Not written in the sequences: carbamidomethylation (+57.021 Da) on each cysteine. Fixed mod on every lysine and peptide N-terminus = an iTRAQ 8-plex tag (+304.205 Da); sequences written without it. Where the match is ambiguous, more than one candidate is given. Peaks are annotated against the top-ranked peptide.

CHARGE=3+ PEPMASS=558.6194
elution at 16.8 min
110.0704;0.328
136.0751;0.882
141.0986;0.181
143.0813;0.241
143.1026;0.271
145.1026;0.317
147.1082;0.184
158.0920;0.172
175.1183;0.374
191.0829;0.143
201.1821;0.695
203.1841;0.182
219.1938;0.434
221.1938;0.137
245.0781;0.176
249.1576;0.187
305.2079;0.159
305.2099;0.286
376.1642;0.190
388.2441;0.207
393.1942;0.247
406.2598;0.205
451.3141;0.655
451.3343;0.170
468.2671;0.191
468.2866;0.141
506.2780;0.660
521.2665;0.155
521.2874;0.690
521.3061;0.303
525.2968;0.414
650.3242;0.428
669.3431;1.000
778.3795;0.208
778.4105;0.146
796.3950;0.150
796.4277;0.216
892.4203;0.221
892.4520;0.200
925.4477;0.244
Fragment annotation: y1 +R (175.1183) | y3 +SM (393.1942) | y4 +I (506.2780) | y5 +Y (669.3431) | b1 +T (406.2598) | b2 +D (521.2874) | b3 +E (650.3242) | b4 +Q (778.3795) | b5 +N (892.4203) | y1-NH3 (158.0920) | y3-NH3 (376.1642) | int. DE (245.0781) | Imm-Y (136.0751) | cleaved tag (305.2099)
Sequence: TDEQNIYISMR 99%
PTMs: only the fixed ones; Elemental formula: C64[13C]7H116N19[15N]O24S; Calculated mass: 1672.8397 Da; Error: -2.0 ppm; Explained intensity: 46%; Bonds covered: 9 of 10; Measured neutral mass: 1672.836 Da; Order not shown by the fragments: S9-M10

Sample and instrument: Organism of origin: Arachis hypogaea. Experimental condition: run type: fraction series; material: shell; extract: high-pH reversed-phase peptide fraction; itraq channels: mixed treatment conditions. Digestion protease: trypsin. Tandem mass spectra were obtained on TripleTOF 5600.